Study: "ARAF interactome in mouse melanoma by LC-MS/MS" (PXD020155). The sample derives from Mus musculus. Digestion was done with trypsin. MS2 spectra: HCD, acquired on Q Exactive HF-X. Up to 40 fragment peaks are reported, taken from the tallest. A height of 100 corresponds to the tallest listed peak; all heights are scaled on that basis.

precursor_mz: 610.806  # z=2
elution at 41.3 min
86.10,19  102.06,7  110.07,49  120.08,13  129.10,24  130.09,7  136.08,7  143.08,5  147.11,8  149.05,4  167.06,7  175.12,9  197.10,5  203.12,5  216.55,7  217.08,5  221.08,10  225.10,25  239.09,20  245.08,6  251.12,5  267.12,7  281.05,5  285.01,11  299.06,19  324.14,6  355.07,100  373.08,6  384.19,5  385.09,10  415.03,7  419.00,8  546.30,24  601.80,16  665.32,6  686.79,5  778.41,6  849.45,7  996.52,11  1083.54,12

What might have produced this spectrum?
{"HSFALYTPER": "firm"}

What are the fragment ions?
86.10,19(immonium L/I)  102.06,7(immonium E)  110.07,49(immonium H)  120.08,13(immonium F)  129.10,24(none)  130.09,7(none)  136.08,7(immonium Y)  143.08,5(none)  147.11,8(none)  149.05,4(none)  167.06,7(none)  175.12,9(y1)  197.10,5(a2)  203.12,5(none)  216.55,7(none)  217.08,5(none)  221.08,10(none)  225.10,25(b2)  239.09,20(none)  245.08,6(none)  251.12,5(none)  267.12,7(none)  281.05,5(none)  285.01,11(none)  299.06,19(none)  324.14,6(none)  355.07,100(none)  373.08,6(none)  384.19,5(y3-NH3)  385.09,10(none)  415.03,7(none)  419.00,8(none)  546.30,24(none)  601.80,16(parent-H2O²⁺)  665.32,6(y5)  686.79,5(none)  778.41,6(y6)  849.45,7(y7)  996.52,11(y8)  1083.54,12(y9)

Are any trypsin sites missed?
There are none.

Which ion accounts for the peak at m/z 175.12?
What appears at m/z 175.12 is y1, namely the last residue (R), charge 1+.

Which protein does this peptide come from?
Tectonin beta-propeller repeat-containing protein 1 (Tecpr1, Q80VP0), residues 684 to 693.

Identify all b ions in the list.
b2.